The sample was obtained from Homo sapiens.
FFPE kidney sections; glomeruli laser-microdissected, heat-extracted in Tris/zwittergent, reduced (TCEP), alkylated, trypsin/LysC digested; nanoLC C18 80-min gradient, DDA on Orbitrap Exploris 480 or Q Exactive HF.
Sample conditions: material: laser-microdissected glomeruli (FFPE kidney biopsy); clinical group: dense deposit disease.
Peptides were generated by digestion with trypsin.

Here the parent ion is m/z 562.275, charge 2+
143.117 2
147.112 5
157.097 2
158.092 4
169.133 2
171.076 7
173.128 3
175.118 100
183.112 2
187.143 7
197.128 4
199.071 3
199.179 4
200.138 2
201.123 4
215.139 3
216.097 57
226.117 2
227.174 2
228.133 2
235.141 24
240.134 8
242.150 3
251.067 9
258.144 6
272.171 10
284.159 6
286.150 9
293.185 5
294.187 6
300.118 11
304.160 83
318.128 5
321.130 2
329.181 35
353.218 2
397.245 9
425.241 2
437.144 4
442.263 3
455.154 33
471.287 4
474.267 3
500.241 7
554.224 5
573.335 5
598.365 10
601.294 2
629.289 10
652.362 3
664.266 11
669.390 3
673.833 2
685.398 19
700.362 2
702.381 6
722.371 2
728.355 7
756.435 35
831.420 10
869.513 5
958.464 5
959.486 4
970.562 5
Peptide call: TNLLQVC[Trioxidation]ER (prob. 0.90)
Modifications: trioxidation on C7 | Elemental formula: C44H78N14O18S | Calculated mass: 1122.5339 Da | Cleavages seen: 7 of 8 | Protein: Vinculin (VCL, P18206) | Protein positions: 1047-1055 | Measured neutral mass: 1122.535 Da | Order taken from the database: T1-N2
Fragment matches: {"175.12": "y1", "304.16": "y2", "216.10": "b2", "329.18": "b3", "455.15": "y3", "664.27": "y5-18", "251.07": "int. VC[Trioxidation]", "286.15": "y2-18", "554.22": "y4", "158.09": "y1-17", "199.18": "int. LL-28", "437.14": "y3-18", "199.07": "b2-17", "242.15": "int. LQ", "652.36": "b6-17", "442.26": "b4", "669.39": "b6", "228.13": "int. NL", "200.14": "int. NL-28", "227.17": "int. LL", "425.24": "b4-17"}